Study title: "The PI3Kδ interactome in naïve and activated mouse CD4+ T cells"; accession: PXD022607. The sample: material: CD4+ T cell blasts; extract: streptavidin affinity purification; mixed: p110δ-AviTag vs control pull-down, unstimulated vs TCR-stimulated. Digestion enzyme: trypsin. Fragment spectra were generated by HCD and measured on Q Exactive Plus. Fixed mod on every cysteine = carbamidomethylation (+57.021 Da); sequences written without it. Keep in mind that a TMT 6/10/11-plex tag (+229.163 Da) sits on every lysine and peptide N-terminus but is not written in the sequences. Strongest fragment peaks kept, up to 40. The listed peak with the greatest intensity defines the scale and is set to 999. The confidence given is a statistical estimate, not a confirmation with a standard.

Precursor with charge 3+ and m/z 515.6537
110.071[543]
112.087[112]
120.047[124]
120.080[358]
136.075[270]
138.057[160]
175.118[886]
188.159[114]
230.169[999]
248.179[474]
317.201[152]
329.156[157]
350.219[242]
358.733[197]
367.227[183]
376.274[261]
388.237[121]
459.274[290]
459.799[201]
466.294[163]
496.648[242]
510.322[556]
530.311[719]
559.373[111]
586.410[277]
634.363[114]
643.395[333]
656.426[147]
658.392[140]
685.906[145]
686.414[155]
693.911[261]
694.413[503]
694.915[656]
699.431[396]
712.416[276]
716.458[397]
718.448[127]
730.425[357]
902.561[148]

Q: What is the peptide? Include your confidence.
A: SAAALSVPSKR
Probability correct: 0.99

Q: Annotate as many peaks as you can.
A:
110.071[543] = ?
112.087[112] = imm(R-NH3)
120.047[124] = ?
120.080[358] = ?
136.075[270] = ?
138.057[160] = ?
175.118[886] = y1
188.159[114] = ?
230.169[999] = cleaved tag
248.179[474] = ?
317.201[152] = b1
329.156[157] = ?
350.219[242] = y4-NH3(2+)
358.733[197] = y4(2+)
367.227[183] = ?
376.274[261] = ?
388.237[121] = b2
459.274[290] = b3
459.799[201] = ?
466.294[163] = ?
496.648[242] = ?
510.322[556] = ?
530.311[719] = b4
559.373[111] = ?
586.410[277] = ?
634.363[114] = ?
643.395[333] = b5
656.426[147] = ?
658.392[140] = ?
685.906[145] = ?
686.414[155] = ?
693.911[261] = ?
694.413[503] = ?
694.915[656] = ?
699.431[396] = y4-NH3
712.416[276] = b6-H2O
716.458[397] = y4
718.448[127] = ?
730.425[357] = b6
902.561[148] = y6

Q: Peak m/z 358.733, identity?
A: The annotation at m/z 358.733 is y4(2+), which stands for the last 4 residues (PSKR), charge 2+.